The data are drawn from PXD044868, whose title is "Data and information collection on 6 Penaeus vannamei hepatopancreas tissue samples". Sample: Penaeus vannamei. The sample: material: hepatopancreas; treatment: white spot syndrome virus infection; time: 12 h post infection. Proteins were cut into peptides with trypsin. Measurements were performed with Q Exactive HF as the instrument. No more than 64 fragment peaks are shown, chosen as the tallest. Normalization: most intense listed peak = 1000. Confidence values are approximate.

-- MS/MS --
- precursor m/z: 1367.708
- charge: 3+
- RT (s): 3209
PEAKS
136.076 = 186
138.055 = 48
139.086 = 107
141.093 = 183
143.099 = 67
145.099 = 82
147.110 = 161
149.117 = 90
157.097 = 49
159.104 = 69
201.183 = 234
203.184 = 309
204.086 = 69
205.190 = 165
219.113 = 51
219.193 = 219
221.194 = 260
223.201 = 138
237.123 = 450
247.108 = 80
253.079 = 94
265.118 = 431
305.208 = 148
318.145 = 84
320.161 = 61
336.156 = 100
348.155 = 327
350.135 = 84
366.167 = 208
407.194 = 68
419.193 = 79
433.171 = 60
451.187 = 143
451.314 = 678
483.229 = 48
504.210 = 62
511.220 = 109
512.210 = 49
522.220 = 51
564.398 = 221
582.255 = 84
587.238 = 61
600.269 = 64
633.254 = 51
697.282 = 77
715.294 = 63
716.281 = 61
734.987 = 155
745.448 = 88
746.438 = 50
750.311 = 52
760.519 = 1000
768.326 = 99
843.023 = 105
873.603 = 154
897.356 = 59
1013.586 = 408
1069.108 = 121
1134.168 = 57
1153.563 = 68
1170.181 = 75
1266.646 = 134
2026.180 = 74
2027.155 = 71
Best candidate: TYTYADAEGDVELSTFALQPEDTDYK(+304.21)IPVIK(+304.21)
How sure: highly likely
PTMs: an iTRAQ 8-plex tag on K26 and an iTRAQ 8-plex tag on K31
Chemical formula: C172[13C]14H286N40[15N]2O61
Calculated monoisotopic mass: 4100.0979 Da
Explained intensity: 60%
Cleavages seen: 12 of 30
Protein match: Glucosylceramidase (C7M84_005257, A0A3R7P5P5)
Neutral mass: 4100.102 Da
Assigned peaks: imm(Y) at 136.076, internal FA at 219.113, a2 at 237.123, b2-H2O at 247.108, b2 at 265.118, internal TYA-H2O at 318.145, internal TFA at 320.161, internal TYA at 336.156, b3-H2O at 348.155, internal YAD at 350.135, b3 at 366.167, internal STFA at 407.194, y1 at 451.314, b4-H2O at 511.220, y2 at 564.398, b5-H2O at 582.255, b5 at 600.269, b6-H2O at 697.282, b6 at 715.294, y7²⁺ at 734.987, y4 at 760.519, b7-H2O at 768.326, y9²⁺ at 843.023, y5 at 873.603, b8-H2O at 897.356, y12²⁺ at 1013.586, y13-NH3²⁺ at 1069.108, y14²⁺ at 1134.168, y12 at 2026.180